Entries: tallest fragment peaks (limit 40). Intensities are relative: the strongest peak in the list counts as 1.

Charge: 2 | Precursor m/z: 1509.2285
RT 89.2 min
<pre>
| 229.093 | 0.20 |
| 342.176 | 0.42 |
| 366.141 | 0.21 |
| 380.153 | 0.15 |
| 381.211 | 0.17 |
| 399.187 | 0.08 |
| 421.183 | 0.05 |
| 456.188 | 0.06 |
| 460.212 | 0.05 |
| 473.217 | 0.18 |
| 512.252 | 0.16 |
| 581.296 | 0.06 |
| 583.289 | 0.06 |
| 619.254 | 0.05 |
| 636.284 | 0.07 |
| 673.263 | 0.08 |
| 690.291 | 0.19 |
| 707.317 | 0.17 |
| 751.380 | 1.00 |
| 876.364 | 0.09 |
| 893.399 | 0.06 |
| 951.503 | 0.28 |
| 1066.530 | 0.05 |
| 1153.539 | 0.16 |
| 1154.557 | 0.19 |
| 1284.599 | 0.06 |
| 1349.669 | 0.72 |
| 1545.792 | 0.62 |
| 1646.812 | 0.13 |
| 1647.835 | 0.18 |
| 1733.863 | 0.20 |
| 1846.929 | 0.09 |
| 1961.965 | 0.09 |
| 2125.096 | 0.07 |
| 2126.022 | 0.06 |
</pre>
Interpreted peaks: 381.211 y3, 512.252 y4, 583.289 y5, 751.380 y7, 951.503 y9, 1066.530 y10, 1153.539 y11, 1349.669 y13, 1545.792 y15, 1733.863 y17, 1846.929 y18, 1961.965 y19, 229.093 b2, 342.176 b3, 473.217 b4, 636.284 b5, 707.317 b6, 893.399 b7, 456.188 b4-NH3, 619.254 b5-NH3, 690.291 b6-NH3, 876.364 b7-NH3, 399.187 int. PVSD, 421.183 int. YAW
Call: NNLMYAWYDLSTPVPVSDSLPAAMFSK [99%]
Modified residues: none
Elemental formula: C138H205N31O41S2
Calculated monoisotopic mass: 3016.4351 Da
Cleavages seen: 18 of 26
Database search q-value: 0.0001
Protein match: Sushi domain-containing protein (DPMN_100300, A0A9D4LH93)
Protein positions: 478-504
Neutral mass: 3016.442 Da
Order taken from the database: S11-T12, P13-V14, P15-V16, S19-L20, P21-A22, F25-K27

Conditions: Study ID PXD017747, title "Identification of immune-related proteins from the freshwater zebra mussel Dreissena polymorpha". The sample material stems from Dreissena polymorpha. Enzyme used for proteolysis: trypsin. Source instrument: Q Exactive HF.